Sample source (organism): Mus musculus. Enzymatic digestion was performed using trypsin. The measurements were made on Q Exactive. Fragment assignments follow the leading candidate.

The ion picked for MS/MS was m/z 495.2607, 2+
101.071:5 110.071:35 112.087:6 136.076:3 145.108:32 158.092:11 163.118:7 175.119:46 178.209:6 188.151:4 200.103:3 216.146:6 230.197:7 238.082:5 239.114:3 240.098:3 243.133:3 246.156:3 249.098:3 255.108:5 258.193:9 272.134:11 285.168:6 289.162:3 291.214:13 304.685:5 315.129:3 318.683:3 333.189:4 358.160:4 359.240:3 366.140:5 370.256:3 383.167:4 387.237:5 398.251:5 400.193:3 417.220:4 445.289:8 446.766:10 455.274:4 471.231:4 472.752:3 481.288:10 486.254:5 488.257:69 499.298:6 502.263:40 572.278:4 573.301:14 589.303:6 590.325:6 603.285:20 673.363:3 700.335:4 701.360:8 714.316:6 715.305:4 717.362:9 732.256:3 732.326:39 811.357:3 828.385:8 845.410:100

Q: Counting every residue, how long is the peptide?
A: A total of 7 residues.

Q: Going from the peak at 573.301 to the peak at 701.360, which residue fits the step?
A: The gap is 128.059, which matches glutamine (Q), residue mass 128.059.

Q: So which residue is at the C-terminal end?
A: Arginine [R].

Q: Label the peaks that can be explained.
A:
488.257,y4
175.119,y1
502.263,b3
732.326,y6
145.108,whole tag
603.285,y5
573.301,b4
272.134,y2-NH3
158.092,y1-NH3
258.193,b1
701.360,b5
230.197,a1
714.316,y6-H2O
112.087,imm. R-NH3
387.237,b2
486.254,prec-H2O²⁺
101.071,imm. Q
471.231,y4-NH3
715.305,y6-NH3
417.220,y3
200.103,int(AQ)
289.162,y2
359.240,a2
673.363,a5
315.129,int(DAQ)
400.193,y3-NH3

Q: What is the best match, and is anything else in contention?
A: [iTRAQ4plex]-LEDAQNR (0.99)

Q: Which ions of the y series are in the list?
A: y1, y2, y3, y4, y5 and y6.

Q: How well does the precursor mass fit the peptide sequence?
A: The error is +0.9 ppm, given a calculated m/z of 495.2603.

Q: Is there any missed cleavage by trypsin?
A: Missed cleavages: none.

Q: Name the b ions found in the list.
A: b1, b2, b3, b4 and b5.